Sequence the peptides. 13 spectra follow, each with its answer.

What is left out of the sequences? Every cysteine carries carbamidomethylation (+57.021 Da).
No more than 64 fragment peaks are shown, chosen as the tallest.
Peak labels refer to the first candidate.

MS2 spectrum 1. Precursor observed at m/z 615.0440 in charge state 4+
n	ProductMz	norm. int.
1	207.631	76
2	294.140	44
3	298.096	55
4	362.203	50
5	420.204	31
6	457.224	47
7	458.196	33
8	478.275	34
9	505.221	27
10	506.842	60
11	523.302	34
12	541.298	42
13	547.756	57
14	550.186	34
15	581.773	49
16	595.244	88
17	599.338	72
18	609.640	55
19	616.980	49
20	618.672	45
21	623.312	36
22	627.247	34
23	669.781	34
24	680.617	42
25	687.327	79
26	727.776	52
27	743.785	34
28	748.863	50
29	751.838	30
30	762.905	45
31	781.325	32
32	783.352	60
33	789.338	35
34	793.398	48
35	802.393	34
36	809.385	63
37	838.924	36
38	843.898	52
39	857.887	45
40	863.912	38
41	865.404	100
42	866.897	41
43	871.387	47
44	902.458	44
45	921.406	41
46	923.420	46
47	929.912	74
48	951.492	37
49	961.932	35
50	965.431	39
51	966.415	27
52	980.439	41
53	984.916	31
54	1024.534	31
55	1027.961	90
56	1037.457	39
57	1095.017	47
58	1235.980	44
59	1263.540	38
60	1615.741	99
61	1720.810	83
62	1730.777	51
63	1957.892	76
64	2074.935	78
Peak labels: 523.302 -> y4-H2O; 599.338 -> b6; 687.327 -> y11^2; 751.838 -> y12^2; 793.398 -> y6; 865.404 -> y14^2; 921.406 -> y15-NH3^2; 929.912 -> y15^2; 1027.961 -> y17-H2O^2; 1615.741 -> y13; 1957.892 -> y16
Likeliest peptide: SALIDVENIEEHNAEDHHKEK
Reliability: probable, 90%
Competing matches: none found
Error: -4.0 ppm | Bond coverage: 7 of 20 | Taxon: Mus musculus

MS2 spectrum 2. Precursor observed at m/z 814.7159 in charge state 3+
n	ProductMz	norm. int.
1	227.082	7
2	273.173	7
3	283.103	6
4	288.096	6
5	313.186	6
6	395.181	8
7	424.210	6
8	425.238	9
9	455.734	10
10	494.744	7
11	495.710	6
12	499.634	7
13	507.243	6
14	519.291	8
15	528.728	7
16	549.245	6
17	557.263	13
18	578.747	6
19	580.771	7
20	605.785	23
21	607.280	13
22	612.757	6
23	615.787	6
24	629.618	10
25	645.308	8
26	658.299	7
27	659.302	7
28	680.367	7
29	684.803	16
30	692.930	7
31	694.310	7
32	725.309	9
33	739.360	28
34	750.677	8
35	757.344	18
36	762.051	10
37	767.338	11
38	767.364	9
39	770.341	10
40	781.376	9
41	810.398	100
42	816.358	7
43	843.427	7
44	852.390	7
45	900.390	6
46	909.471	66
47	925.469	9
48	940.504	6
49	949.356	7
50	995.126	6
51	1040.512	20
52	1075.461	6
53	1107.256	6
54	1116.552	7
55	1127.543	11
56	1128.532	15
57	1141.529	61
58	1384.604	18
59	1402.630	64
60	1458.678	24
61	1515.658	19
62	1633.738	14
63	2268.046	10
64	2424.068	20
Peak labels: 528.728 -> b10-H2O^2; 658.299 -> b12^2; 739.360 -> y6; 767.338 -> b14^2; 810.398 -> y7; 852.390 -> b16^2; 909.471 -> y8; 1040.512 -> y9; 1127.543 -> y10; 1384.604 -> b13-H2O; 1402.630 -> b13; 1515.658 -> b14-H2O; 2268.046 -> y20
Likeliest peptide: SSPQSEHYASLQSMVAYEVSNK
Reliability: probable, 90%
Competing matches: none found
Error: +3.7 ppm | Bond coverage: 6 of 21 | Taxon: Mus musculus

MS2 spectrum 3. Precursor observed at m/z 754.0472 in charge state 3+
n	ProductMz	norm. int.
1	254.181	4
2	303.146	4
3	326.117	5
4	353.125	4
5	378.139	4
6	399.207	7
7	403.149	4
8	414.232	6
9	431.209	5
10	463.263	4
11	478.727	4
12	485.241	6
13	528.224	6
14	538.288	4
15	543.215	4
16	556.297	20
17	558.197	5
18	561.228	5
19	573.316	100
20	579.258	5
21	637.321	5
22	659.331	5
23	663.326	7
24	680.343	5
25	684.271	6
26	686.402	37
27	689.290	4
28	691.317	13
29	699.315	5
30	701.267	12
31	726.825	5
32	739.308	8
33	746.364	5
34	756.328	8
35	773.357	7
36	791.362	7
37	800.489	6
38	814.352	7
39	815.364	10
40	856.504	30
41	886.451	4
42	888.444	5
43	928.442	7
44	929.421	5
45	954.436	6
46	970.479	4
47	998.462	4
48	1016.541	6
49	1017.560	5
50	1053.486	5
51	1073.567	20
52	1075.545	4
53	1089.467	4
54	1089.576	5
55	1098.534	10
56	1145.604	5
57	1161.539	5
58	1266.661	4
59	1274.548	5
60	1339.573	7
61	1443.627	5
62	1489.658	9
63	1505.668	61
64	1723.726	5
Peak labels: 399.207 -> internal-LPGM; 538.288 -> b5-H2O; 556.297 -> y5-NH3; 573.316 -> y5; 637.321 -> y12^2; 686.402 -> y6; 699.315 -> b6-NH3; 756.328 -> b7-NH3; 773.357 -> b7; 856.504 -> y8; 886.451 -> b8; 970.479 -> b9-NH3; 1016.541 -> y9; 1073.567 -> y10; 1098.534 -> b10-H2O; 1443.627 -> b14-H2O
Likeliest peptide: LSLQNCGLTEAGCGILPGMLR
Reliability: probable, 90%
Competing matches: none found
Error: +1.1 ppm | Bond coverage: 8 of 20 | Taxon: Mus musculus

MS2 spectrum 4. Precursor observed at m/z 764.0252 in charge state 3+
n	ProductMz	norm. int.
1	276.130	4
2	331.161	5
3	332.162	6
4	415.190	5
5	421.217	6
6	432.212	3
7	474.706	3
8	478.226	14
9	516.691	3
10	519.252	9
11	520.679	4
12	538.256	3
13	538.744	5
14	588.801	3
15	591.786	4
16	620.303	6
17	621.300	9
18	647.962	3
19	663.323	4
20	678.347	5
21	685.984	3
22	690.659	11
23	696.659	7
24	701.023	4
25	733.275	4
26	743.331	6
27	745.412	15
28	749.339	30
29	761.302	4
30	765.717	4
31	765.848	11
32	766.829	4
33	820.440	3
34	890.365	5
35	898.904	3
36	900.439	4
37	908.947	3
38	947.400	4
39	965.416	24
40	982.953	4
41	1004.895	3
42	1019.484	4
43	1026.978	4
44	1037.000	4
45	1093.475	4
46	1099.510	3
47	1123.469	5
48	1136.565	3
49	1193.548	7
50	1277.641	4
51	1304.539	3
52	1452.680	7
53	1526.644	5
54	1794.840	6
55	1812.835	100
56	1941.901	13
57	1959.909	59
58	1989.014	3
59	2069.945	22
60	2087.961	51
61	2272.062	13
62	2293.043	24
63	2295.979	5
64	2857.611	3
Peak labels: 331.161 -> b3; 332.162 -> internal-FPS; 415.190 -> y4-NH3; 421.217 -> internal-PSVH; 478.226 -> b4; 519.252 -> y5; 620.303 -> y6; 621.300 -> internal-PSVHAE; 663.323 -> b12^2; 696.659 -> y19^3; 749.339 -> y7; 947.400 -> y9-H2O; 965.416 -> y9; 1093.475 -> y10; 1794.840 -> y17-H2O; 1812.835 -> y17; 1941.901 -> y18-H2O; 1959.909 -> y18; 2069.945 -> y19-H2O; 2087.961 -> y19
Likeliest peptide: TTQFPSVHAEVQSEETSEGAR
Reliability: probable, 90%
Competing matches: none found
Error: +1.2 ppm | Bond coverage: 8 of 20 | Taxon: Mus musculus

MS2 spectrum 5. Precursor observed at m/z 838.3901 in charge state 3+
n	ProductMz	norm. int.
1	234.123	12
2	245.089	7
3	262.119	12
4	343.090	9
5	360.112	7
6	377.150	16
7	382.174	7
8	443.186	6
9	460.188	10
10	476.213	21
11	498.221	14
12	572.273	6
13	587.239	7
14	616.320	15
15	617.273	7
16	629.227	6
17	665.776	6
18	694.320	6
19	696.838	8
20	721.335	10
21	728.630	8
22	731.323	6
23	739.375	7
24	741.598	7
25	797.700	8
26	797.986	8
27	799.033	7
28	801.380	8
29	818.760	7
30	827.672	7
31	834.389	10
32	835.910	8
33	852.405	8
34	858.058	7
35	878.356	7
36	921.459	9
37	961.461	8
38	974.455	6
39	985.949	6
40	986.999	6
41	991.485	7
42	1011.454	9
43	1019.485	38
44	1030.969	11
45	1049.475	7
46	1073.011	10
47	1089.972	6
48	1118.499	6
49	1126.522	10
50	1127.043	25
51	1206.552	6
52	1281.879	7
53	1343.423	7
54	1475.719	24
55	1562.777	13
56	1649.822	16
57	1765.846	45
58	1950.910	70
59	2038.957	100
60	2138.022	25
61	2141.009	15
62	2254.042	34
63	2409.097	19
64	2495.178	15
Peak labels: 234.123 -> a2; 245.089 -> b2-NH3; 262.119 -> b2; 377.150 -> b3; 476.213 -> b4; 731.323 -> b6-H2O; 921.459 -> y7; 1019.485 -> y17^2; 1126.522 -> y19^2; 1475.719 -> y12; 1562.777 -> y13; 1649.822 -> y14; 1950.910 -> y16
Likeliest peptide: NFDVSWDSSPNTNKPCLNVYR
Reliability: probable, 90%
Competing matches: none found
Error: +1.7 ppm | Bond coverage: 8 of 20 | Taxon: Mus musculus

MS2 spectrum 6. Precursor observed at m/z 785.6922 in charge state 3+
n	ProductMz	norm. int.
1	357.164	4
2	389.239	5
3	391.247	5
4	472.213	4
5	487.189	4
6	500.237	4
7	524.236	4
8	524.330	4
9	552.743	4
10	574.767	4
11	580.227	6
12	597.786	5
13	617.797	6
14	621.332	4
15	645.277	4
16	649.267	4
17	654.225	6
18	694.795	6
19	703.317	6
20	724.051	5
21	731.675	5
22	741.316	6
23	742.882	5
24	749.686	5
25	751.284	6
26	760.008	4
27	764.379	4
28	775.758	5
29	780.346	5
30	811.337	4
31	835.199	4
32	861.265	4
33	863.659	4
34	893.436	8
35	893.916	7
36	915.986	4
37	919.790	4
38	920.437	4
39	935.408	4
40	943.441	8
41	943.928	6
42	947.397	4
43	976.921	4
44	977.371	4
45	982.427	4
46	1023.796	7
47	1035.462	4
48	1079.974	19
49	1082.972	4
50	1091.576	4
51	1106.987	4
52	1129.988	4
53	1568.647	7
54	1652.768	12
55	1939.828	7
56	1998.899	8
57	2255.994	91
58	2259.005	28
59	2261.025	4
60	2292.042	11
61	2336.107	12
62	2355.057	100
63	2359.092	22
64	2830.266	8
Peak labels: 357.164 -> b3; 389.239 -> y3; 977.371 -> b9-NH3; 1079.974 -> y18^2; 1652.768 -> y14; 1998.899 -> y17; 2255.994 -> y19; 2355.057 -> prec
Likeliest peptide: VPCNTMFGSQHQM[Oxidation]DVAFLEK
Reliability: probable, 85%
Competing matches: VPCNTM[Oxidation]FGSQHQMDVAFLEK (outside chance, 5%)
Localization is not certain.
Error: +2.3 ppm | Bond coverage: 5 of 19 | Taxon: Mus musculus

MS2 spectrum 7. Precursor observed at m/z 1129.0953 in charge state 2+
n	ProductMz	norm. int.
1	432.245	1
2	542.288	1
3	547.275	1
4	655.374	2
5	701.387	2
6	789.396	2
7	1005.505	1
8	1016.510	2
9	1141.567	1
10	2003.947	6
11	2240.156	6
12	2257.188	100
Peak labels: 432.245 -> y4; 542.288 -> b5; 547.275 -> y5; 655.374 -> b6; 701.387 -> y12^2; 789.396 -> y7; 2257.188 -> prec
Likeliest peptide: IISNNLSNIEELKEIDADVK
Reliability: probable, 90%
Competing matches: none found
Error: -3.9 ppm | Bond coverage: 6 of 19 | Taxon: Mus musculus

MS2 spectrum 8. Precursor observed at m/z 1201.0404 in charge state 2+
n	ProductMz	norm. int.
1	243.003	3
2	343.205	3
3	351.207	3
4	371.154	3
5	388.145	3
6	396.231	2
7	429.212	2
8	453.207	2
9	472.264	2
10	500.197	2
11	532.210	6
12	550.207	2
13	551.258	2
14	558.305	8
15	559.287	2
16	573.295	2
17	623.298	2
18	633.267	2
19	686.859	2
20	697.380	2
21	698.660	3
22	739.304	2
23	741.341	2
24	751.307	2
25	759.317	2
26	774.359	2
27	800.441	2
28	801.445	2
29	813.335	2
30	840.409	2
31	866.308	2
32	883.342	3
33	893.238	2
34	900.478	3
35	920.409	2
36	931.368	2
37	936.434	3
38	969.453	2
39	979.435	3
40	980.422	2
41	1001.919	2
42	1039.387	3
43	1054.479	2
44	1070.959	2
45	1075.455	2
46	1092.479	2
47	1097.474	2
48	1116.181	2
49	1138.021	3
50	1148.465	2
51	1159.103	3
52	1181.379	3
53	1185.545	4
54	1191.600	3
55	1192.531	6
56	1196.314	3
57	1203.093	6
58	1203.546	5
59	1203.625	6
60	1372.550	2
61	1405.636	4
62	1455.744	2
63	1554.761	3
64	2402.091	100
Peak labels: 343.205 -> y3; 532.210 -> b5; 558.305 -> y5; 633.267 -> b6; 883.342 -> b8; 900.478 -> y8; 979.435 -> b9-NH3; 1097.474 -> b10; 1192.531 -> prec-NH3^2; 1372.550 -> b12; 1405.636 -> y12
Likeliest peptide: GTNCVTSYLTDCETQLSQAPR
Reliability: probable, 90%
Competing matches: none found
Error: -1.0 ppm | Bond coverage: 9 of 20 | Taxon: Mus musculus

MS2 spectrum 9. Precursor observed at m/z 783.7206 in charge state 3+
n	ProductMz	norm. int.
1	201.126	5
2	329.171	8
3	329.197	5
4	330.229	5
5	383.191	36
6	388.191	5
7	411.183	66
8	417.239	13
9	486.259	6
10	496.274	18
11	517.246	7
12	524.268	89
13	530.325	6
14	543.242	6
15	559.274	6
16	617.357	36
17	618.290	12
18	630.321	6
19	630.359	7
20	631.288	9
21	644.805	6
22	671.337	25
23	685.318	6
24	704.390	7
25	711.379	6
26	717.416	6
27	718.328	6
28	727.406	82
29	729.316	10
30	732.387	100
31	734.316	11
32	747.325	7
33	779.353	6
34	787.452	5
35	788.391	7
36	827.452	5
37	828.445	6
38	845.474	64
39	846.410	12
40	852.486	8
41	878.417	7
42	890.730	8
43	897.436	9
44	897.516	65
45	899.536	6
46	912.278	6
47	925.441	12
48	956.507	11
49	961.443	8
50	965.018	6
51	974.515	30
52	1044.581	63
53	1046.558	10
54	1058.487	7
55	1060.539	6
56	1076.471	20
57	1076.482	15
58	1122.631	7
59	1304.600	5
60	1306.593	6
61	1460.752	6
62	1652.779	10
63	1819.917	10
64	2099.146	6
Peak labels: 201.126 -> y2-NH3; 417.239 -> y4; 530.325 -> y5; 617.357 -> y6; 729.316 -> b6-H2O; 732.387 -> y7; 747.325 -> b6; 827.452 -> y8-H2O; 828.445 -> y8-NH3; 845.474 -> y8; 956.507 -> y9-H2O; 961.443 -> b8; 974.515 -> y9; 1058.487 -> b9-H2O; 1076.482 -> b9; 1304.600 -> b11
Likeliest peptide: ETLDKCLTDLDAEIDSLAQAK
Reliability: probable, 90%
Competing matches: none found
Error: -0.7 ppm | Bond coverage: 10 of 20 | Taxon: Mus musculus

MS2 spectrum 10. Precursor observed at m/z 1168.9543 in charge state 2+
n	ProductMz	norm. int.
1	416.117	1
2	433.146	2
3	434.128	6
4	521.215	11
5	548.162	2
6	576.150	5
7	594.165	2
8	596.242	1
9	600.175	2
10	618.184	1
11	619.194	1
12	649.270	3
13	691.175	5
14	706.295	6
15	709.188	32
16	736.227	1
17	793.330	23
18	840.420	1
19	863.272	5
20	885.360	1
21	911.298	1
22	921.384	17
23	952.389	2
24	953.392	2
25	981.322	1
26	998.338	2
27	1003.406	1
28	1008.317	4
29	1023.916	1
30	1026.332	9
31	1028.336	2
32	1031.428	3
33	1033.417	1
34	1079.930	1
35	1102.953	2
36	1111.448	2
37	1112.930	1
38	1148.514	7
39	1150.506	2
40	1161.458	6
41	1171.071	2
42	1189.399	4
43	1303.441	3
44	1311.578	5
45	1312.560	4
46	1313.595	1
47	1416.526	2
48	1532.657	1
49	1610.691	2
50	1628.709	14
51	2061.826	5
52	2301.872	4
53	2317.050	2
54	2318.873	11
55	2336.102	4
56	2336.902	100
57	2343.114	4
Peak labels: 416.117 -> b4-H2O; 434.128 -> b4; 521.215 -> y4; 576.150 -> b5-H2O; 594.165 -> b5; 649.270 -> y5; 691.175 -> b6-H2O; 706.295 -> y6; 709.188 -> b6; 793.330 -> y7; 863.272 -> b8; 921.384 -> y8; 952.389 -> y16^2; 998.338 -> a9; 1008.317 -> b9-H2O; 1026.332 -> b9; 1031.428 -> y18^2; 1111.448 -> y19^2; 1148.514 -> y10; 1189.399 -> b10; 1303.441 -> b11; 1311.578 -> y11; 1416.526 -> b12; 1610.691 -> y14-H2O; 1628.709 -> y14; 2061.826 -> y18; 2336.902 -> prec
Likeliest peptide: DCGTCDPGYYNLQSGQGCER
Reliability: secure, 99%
Competing matches: none found
Error: +2.1 ppm | Bond coverage: 14 of 19 | Taxon: Mus musculus

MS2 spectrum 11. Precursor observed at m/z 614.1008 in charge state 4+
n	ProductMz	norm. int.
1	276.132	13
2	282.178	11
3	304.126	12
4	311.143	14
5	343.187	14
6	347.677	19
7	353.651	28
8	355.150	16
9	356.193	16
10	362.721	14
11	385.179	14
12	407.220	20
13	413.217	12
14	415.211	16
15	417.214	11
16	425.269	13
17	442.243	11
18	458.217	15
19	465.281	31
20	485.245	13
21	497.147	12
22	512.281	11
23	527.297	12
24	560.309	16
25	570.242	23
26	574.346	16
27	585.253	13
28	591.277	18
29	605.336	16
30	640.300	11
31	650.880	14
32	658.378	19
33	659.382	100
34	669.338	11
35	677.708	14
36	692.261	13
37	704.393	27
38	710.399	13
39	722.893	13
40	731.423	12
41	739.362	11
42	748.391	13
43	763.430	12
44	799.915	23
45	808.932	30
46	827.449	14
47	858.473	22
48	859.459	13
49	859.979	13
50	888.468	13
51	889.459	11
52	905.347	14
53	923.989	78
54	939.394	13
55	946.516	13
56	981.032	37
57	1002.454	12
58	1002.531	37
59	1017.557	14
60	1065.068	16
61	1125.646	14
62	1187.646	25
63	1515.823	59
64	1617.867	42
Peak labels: 591.277 -> y5; 658.378 -> y11^2; 677.708 -> y18^3; 722.893 -> y12^2; 808.932 -> y14^2; 858.473 -> y15^2; 923.989 -> y16^2; 1187.646 -> y10; 1515.823 -> y13
Likeliest peptide: ILVPALMVTAEKDIVLRPEMSK
Reliability: probable, 90%
Competing matches: none found
Error: -2.3 ppm | Bond coverage: 9 of 21 | Taxon: Mus musculus

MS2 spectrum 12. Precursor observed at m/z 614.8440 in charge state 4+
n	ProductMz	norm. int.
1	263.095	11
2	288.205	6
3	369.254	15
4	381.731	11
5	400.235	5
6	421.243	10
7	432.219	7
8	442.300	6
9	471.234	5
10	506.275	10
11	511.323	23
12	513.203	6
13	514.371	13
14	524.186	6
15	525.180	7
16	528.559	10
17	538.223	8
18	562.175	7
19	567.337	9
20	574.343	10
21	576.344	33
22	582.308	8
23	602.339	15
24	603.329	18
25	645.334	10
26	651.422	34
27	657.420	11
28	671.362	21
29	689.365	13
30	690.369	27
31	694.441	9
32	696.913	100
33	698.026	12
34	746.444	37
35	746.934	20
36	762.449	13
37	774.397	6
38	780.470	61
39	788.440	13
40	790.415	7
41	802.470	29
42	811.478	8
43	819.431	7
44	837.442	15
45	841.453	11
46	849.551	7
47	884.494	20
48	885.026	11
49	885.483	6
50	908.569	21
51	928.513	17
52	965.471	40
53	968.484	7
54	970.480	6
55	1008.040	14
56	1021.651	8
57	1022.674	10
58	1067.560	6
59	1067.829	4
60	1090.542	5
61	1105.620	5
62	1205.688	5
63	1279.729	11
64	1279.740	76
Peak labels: 288.205 -> y2; 381.731 -> y6-H2O^2; 442.300 -> b4; 511.323 -> y8^2; 514.371 -> y4; 567.337 -> y9-NH3^2; 602.339 -> b5; 645.334 -> b11-NH3^2; 651.422 -> y5; 671.362 -> b6-H2O; 689.365 -> b6; 696.913 -> y11^2; 746.444 -> y12^2; 762.449 -> y6-H2O; 780.470 -> y6; 802.470 -> y13-NH3^2; 884.494 -> y14^2; 908.569 -> y7; 965.471 -> b8; 1008.040 -> y16^2; 1021.651 -> y8; 1105.620 -> y18-NH3^2; 1279.740 -> y10
Likeliest peptide: KTVLCSFEVLEELKEHLLLR
Reliability: secure, 99%
Competing matches: none found
Error: -1.6 ppm | Bond coverage: 12 of 19 | Taxon: Mus musculus

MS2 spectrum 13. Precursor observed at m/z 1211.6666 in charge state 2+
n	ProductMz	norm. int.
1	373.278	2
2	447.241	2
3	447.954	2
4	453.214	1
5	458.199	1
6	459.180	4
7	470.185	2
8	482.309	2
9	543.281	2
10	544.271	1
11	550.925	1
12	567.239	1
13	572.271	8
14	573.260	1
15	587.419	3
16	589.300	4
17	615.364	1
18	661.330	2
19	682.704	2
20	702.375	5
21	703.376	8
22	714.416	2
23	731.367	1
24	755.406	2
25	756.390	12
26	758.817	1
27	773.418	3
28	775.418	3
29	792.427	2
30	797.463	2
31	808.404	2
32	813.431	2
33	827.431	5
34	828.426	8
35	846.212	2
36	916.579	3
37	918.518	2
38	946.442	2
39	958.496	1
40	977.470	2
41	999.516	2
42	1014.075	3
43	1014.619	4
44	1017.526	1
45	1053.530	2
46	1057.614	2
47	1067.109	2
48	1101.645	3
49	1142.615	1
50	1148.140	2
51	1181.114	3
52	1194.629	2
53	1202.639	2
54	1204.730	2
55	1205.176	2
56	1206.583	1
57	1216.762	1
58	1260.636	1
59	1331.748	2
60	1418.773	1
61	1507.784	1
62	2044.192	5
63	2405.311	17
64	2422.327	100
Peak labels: 373.278 -> y3; 458.199 -> b4-H2O; 459.180 -> b4-NH3; 572.271 -> b5-NH3; 587.419 -> y5; 589.300 -> b5; 615.364 -> y11^2; 702.375 -> b6; 755.406 -> b7-H2O; 756.390 -> b7-NH3; 773.418 -> b7; 827.431 -> b8-NH3; 916.579 -> y8; 1014.075 -> y19-NH3^2; 1101.645 -> y10; 1202.639 -> prec-H2O^2; 2044.192 -> y19; 2422.327 -> prec
Likeliest peptide: QYSPLLAAFTTQGQSELTLLLK
Reliability: probable, 90%
Competing matches: none found
Error: +1.3 ppm | Bond coverage: 9 of 21 | Taxon: Mus musculus

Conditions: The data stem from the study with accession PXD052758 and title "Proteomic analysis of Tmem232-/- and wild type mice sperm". The biological source of the sample is Mus musculus. The study asks how loss of the transmembrane protein TMEM232 causes immotile, malformed sperm and male infertility in mice. Sperm from caudal epididymides of three Tmem232 knockout and three wild-type adult mice were compared by TMT-labelled quantitative proteomics. Peptides were generated by digestion with trypsin. Note that the instrument was timsTOF Pro. The software merged each recognised isotope cluster into one peak at charge 1.